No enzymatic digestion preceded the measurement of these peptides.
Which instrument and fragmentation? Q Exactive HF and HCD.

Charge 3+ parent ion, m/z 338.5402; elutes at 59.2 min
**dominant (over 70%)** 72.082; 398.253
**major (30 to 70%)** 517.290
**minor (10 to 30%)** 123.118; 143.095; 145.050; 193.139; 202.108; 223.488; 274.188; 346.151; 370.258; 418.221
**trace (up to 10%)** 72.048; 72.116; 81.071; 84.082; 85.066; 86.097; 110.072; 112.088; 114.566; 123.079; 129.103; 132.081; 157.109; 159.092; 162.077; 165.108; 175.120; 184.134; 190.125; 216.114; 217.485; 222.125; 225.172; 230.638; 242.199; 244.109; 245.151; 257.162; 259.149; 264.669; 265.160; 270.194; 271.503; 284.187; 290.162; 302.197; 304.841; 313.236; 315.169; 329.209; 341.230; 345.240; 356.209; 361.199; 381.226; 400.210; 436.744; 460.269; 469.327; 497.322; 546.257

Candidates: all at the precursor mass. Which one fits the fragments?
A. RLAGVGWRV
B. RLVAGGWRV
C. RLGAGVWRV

A fits best. The matched b and y ions number 9 for A, 7 for B and 5 for C.

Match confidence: 99%
Matched peaks: [(72.08, "V immonium"), (86.10, "L/I immonium"), (112.09, "R-NH3 immonium"), (159.09, "W immonium"), (216.11, "int GW-CO"), (222.13, "y3-NH3++"), (230.64, "y3++"), (242.20, "a2+"), (244.11, "int GW"), (257.16, "y2-NH3+"), (259.15, "y4++"), (270.19, "b2+"), (274.19, "y2+"), (313.24, "a3+"), (341.23, "b3+"), (370.26, "a4+"), (381.23, "b4-NH3+"), (398.25, "b4+"), (400.21, "int GWR"), (460.27, "y3+"), (469.33, "a5+"), (497.32, "b5+"), (517.29, "y4+")]